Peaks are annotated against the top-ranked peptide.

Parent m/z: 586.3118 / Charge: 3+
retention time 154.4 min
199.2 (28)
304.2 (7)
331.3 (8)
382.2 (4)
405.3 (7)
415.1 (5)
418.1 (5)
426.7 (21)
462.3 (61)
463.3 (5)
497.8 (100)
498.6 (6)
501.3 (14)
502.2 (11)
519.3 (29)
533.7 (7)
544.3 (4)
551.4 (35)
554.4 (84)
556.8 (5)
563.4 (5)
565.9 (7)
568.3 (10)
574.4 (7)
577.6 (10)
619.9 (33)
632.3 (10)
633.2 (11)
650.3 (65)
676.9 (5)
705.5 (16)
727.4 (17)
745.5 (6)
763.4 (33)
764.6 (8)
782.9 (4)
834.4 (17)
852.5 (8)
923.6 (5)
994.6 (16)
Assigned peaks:
| m/z | ion |
|---|---|
| 304.2 | y2+ +ER |
| 405.3 | y3+ +T |
| 519.3 | y4+ +N |
| 650.3 | y5+ +M |
| 763.4 | y6+ +L |
| 382.2 | y6++ |
| 834.4 | y7+ +A |
| 705.5 | b4+ |
| 852.5 | b5+ +F |
| 923.6 | b6+ +A |
| 462.3 | b6++ |
| 994.6 | b7+ +A |
| 497.8 | b7++ |
| 554.4 | b8++ +L |
| 619.9 | b9++ +M |
| 676.9 | b10++ +N |
| 727.4 | b11++ +T |
| 501.3 | y4-H2O+ |
| 632.3 | y5-H2O+ |
| 633.2 | y5-NH3+ |
| 745.5 | y6-H2O+ |
| 782.9 | b12-H2O++ |
ID: [+304.2071]-ALSEFAALMNTER
Posterior probability: 99%
Chemical formula: C70[13C]7H126N18[15N]2O24S
Calculated monoisotopic mass: 1755.9150 Da
Precursor error: -0.8 ppm
Share of listed intensity explained: 75%
Bonds covered: 8 of 12
Protein match: CD109 antigen (CD109, Q6YHK3)
Protein positions: 1190-1202
Stretches of unproven order: A1-E4, E12-R13

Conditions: The sample originates from Homo sapiens. The sample: strain: HEK293T; material: cell lysate, soluble fraction after heating; treatment: thermal gradient 42-62 °C (PISA); fraction: 2. For digestion, trypsin was used. The measurements used Orbitrap Eclipse as the mass spectrometer and CID for fragmentation. Expect fragment mass errors of up to 0.5 m/z.